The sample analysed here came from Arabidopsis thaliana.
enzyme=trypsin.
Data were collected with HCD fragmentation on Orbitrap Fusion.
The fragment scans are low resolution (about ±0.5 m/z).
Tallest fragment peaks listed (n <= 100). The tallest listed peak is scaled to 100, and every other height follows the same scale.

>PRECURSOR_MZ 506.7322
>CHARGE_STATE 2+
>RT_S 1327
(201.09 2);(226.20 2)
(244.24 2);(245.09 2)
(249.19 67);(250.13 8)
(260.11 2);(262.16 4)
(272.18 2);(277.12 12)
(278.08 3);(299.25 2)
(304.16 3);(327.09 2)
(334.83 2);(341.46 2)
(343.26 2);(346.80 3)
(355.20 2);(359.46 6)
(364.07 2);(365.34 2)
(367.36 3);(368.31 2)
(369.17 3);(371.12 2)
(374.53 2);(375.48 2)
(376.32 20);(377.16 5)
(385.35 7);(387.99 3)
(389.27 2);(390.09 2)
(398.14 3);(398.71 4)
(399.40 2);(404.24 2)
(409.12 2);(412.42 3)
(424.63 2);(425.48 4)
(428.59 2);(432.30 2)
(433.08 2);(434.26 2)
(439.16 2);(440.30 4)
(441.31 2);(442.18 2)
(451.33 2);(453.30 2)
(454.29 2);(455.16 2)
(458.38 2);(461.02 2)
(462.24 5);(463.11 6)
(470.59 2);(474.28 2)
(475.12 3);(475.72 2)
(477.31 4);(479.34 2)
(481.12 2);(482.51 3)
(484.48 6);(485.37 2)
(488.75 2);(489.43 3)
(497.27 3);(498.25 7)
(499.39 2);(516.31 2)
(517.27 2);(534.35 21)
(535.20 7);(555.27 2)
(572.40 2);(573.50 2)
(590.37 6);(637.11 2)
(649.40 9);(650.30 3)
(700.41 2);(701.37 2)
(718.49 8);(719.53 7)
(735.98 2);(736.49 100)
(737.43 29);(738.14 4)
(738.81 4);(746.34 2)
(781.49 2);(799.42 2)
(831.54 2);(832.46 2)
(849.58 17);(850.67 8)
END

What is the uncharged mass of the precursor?
First m/z − 1.00728, then × 2: 1011.450 Da.

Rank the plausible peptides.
{"YLSDGTNDK": "near certain"}

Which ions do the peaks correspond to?
  249.19 a2
  262.16 y2
  277.12 b2
  376.32 y3
  377.16 y3 M+1
  477.31 y4
  534.35 y5
  535.20 y5 M+1
  649.40 y6
  650.30 y6 M+1
  718.49 y7-H2O
  736.49 y7
  737.43 y7 M+1
  849.58 y8
  850.67 y8 M+1